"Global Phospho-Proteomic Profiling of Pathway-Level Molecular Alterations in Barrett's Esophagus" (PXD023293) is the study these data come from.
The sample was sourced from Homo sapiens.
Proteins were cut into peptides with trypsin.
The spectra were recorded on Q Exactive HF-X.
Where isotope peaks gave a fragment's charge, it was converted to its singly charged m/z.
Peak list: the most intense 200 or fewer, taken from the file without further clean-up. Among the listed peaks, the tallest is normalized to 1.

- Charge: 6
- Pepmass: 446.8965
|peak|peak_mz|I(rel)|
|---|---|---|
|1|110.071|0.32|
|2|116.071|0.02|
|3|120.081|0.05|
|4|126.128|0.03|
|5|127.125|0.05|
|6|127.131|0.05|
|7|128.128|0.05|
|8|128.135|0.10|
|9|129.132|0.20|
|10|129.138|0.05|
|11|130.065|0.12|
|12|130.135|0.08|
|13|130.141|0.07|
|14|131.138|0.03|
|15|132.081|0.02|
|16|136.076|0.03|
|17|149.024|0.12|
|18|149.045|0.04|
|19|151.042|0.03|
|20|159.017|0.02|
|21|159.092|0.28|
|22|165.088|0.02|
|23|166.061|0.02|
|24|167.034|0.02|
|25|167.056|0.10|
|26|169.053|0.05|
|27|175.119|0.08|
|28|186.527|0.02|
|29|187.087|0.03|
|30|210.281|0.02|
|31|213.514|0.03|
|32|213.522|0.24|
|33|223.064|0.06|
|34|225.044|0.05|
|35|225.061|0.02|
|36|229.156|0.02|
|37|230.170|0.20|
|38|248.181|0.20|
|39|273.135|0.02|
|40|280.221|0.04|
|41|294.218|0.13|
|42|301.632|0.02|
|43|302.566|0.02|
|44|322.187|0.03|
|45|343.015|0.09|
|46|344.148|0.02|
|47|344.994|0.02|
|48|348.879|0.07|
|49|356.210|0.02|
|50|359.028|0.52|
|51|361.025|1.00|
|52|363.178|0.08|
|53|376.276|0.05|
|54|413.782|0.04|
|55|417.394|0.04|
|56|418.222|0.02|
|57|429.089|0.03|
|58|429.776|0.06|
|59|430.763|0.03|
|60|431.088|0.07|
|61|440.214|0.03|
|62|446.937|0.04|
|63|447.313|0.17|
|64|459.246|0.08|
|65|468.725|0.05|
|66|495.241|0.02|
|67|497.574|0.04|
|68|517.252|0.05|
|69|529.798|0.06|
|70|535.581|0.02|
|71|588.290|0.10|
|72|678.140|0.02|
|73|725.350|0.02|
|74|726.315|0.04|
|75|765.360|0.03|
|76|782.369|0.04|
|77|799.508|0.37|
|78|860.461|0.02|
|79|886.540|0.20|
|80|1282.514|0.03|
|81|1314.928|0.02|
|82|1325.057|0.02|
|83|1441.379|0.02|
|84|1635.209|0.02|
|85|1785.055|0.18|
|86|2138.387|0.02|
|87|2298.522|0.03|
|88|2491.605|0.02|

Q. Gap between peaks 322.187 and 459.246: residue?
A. Measured gap 137.059 versus residue mass 137.059: a match to histidine (H).

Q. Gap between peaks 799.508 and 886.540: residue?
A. With a residue mass of 87.032, serine (S) matches the gap of 87.032.

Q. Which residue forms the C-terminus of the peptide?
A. That is arginine (R).

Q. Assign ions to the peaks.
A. 175.12 y1, 322.19 y2, 459.25 y3, 588.29 y4, 725.35 y5, 363.18 y5 2+, 782.37 y6, 440.21 y7 2+, 468.73 y8 2+, 517.25 y9 2+, 535.58 y14 3+, 294.22 b1 2+, 799.51 b3, 886.54 b4, 110.07 H immonium, 120.08 F immonium, 159.09 W immonium, 230.17 cleaved tag, 126.13 reporter ion, 127.13 reporter ion, 127.13 reporter ion, 128.13 reporter ion, 128.14 reporter ion, 129.13 reporter ion, 129.14 reporter ion, 130.14 reporter ion, 130.14 reporter ion, 131.14 reporter ion

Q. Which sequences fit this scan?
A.
#1 (+229.16)-K(+229.16)PDSWDGNREPGPGHEHFR (confident, 99%)

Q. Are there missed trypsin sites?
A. Number missed: 1, directly after R9.